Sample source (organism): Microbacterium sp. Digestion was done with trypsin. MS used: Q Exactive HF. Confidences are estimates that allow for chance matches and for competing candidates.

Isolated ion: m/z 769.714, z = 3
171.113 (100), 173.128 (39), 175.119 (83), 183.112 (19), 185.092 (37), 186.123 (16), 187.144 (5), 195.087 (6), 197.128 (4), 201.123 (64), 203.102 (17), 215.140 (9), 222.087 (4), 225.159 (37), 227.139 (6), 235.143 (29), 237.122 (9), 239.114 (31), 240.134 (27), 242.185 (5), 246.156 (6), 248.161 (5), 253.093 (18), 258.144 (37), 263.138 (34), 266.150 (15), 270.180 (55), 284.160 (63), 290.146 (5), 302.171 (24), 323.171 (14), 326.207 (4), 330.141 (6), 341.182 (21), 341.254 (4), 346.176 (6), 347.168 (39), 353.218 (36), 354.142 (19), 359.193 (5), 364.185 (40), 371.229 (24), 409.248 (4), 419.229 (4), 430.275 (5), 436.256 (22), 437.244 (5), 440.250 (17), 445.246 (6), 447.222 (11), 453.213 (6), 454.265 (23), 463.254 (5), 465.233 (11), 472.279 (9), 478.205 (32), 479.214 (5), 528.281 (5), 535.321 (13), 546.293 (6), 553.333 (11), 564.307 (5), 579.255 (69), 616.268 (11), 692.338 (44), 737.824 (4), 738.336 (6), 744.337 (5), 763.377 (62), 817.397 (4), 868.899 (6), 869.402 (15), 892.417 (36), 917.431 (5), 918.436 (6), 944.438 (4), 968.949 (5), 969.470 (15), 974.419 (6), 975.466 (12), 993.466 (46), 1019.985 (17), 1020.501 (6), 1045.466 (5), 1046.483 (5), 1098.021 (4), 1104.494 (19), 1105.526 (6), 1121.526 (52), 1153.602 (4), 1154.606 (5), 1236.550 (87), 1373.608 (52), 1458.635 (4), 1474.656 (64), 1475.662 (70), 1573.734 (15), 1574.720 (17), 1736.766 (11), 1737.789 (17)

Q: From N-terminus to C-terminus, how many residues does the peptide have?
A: Residue count: 21.

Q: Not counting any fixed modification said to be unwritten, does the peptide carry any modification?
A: No, none.

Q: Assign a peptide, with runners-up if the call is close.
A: LGVTTVYVTHDQTEALTMGDR
Assignment confidence: confident
Other candidates: none close

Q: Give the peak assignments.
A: 171.113 b2, 173.128 internal VT-CO, 175.119 y1, 183.112 internal VT-H2O, 185.092 internal TT-H2O, 187.144 internal LT-CO, 197.128 internal LT-H2O, 201.123 internal VT, 203.102 internal TT, 215.140 internal LT, 235.143 internal VY-CO, 239.114 internal TH, 240.134 internal GVT-H2O, 242.185 a3, 253.093 internal HD, 258.144 internal GVT, 263.138 internal VY, 270.180 b3, 284.160 internal VTT-H2O, 290.146 y2, 302.171 internal VTT, 330.141 y3-NH3, 346.176 internal TVY-H2O, 347.168 y3, 353.218 b4-H2O, 354.142 internal THD, 359.193 internal GVTT, 364.185 internal TVY, 371.229 b4, 454.265 b5-H2O, 463.254 internal TVYV, 465.233 internal TTVY, 472.279 b5, 478.205 y4, 553.333 b6-H2O, 579.255 y5, 692.338 y6, 763.377 y7, 868.899 y15++, 892.417 y8, 918.436 y16++, 968.949 y17++, 993.466 y9, 1104.494 y10-NH3, 1121.526 y10, 1236.550 y11, 1373.608 y12, 1474.656 y13, 1475.662 y13 iso1, 1573.734 y14